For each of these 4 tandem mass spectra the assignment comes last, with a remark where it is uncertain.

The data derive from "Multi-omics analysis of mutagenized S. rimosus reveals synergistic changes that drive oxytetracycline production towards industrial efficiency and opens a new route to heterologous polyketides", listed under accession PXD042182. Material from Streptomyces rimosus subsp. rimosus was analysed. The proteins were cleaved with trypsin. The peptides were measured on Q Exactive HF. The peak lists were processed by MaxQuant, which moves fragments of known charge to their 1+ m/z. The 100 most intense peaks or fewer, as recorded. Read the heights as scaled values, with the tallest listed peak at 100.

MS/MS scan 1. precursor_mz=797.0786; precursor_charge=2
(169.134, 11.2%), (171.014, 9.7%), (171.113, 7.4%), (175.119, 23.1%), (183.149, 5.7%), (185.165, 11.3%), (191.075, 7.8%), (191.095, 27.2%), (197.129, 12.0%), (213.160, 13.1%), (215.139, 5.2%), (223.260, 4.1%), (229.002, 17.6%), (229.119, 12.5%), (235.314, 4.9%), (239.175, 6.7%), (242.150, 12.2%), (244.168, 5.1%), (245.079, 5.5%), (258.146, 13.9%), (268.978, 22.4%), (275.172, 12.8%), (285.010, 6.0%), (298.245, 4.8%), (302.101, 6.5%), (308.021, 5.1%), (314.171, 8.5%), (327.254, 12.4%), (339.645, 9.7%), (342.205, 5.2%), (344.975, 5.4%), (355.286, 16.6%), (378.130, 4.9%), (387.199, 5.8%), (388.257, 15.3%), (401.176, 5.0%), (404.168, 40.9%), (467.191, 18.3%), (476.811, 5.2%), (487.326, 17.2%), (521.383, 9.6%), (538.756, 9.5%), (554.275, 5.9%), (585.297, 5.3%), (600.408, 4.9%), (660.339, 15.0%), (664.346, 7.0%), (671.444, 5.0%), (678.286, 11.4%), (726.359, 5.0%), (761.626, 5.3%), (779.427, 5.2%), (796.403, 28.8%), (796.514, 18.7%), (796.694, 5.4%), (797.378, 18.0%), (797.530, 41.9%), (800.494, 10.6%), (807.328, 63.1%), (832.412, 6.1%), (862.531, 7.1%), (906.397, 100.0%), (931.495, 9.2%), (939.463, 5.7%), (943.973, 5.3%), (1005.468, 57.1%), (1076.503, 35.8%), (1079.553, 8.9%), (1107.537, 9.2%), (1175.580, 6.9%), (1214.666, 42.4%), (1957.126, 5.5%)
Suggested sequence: no reliable match

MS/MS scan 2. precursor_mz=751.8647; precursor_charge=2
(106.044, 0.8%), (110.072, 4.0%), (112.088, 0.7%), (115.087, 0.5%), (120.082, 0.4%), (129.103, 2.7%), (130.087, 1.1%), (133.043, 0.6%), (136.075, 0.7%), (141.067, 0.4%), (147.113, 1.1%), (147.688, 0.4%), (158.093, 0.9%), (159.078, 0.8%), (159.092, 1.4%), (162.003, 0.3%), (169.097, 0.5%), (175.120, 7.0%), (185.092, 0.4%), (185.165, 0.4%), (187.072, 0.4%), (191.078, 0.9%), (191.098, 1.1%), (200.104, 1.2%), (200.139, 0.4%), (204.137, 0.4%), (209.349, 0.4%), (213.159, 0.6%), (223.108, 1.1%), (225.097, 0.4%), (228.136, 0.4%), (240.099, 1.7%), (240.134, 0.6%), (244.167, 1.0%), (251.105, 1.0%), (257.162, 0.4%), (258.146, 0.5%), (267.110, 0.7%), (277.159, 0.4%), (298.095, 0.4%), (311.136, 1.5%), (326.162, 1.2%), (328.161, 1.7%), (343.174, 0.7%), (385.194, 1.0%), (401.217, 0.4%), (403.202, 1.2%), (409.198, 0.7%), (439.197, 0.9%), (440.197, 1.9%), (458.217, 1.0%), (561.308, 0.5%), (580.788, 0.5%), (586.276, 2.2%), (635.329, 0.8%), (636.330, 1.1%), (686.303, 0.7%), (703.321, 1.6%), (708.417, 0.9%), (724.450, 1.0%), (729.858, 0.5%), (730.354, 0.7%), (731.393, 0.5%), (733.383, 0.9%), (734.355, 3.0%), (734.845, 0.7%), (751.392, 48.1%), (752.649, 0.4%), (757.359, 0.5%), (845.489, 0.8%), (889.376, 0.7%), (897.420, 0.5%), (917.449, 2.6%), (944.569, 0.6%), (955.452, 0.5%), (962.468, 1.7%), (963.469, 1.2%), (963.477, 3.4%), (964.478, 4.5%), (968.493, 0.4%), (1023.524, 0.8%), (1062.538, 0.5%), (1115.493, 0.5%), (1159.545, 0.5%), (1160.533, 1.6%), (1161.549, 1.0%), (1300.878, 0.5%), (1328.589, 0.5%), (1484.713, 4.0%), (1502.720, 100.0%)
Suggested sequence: WRQDTLPAAC[+57.0215]ER, probability 80%
Peak annotations: R-17 immonium at 112.09 | C(cam) immonium at 133.04 | y1-17 at 158.09 | W immonium at 159.09 | y1 at 175.12 | b2-17 at 326.16 | b4 at 586.28 | y6-17 at 686.30 | y6 at 703.32 | y8 at 917.45 | b8 at 968.49 | y10 at 1160.53 | precursor at 1502.72

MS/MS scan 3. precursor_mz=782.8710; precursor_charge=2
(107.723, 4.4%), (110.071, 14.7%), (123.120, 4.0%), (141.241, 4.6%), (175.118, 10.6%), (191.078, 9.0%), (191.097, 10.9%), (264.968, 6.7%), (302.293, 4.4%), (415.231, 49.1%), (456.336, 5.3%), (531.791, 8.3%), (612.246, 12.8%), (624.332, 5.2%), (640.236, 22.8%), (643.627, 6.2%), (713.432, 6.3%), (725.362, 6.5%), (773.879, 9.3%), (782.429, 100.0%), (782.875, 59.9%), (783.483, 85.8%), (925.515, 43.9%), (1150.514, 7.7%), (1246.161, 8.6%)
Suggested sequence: not identified

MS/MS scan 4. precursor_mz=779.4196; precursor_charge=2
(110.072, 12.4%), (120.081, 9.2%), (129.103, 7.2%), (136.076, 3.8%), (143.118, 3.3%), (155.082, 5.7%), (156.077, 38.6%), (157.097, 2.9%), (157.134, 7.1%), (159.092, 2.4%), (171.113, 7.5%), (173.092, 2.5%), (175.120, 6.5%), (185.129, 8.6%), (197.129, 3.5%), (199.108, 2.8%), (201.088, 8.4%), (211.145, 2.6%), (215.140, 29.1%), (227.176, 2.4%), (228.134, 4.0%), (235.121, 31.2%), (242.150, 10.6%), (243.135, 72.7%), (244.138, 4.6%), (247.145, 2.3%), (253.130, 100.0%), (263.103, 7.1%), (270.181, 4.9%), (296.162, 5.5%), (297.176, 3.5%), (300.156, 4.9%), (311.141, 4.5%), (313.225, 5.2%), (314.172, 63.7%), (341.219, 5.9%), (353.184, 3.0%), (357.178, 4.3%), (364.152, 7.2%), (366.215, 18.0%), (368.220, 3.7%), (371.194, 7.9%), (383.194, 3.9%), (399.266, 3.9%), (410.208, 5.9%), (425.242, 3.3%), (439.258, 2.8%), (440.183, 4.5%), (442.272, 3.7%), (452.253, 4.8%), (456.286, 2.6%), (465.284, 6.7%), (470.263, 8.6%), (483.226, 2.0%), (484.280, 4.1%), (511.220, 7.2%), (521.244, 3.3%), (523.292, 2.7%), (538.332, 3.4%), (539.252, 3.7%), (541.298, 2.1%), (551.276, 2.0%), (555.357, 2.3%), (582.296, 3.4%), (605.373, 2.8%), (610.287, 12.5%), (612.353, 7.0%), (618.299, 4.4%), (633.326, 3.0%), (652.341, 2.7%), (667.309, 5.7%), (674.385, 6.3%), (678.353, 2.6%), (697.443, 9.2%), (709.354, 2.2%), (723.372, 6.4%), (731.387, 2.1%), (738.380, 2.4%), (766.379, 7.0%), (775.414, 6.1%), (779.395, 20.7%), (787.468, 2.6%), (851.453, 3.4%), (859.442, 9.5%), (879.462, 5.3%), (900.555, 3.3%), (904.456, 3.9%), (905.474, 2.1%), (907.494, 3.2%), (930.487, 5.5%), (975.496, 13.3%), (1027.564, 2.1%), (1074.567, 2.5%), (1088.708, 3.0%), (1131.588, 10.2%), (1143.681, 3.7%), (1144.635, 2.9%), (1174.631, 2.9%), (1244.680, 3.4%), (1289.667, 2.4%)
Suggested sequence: LGAELGRGGMGVVWR, probability 35%
Peak annotations: a2 at 143.12 | W immonium at 159.09 | b2 at 171.11 | y1 at 175.12 | b3 at 242.15 | b4-18 at 353.18 | b4 at 371.19 | a5 at 456.29 | b5 at 484.28 | b6-18 at 523.29 | b6 at 541.30 | y10 at 1074.57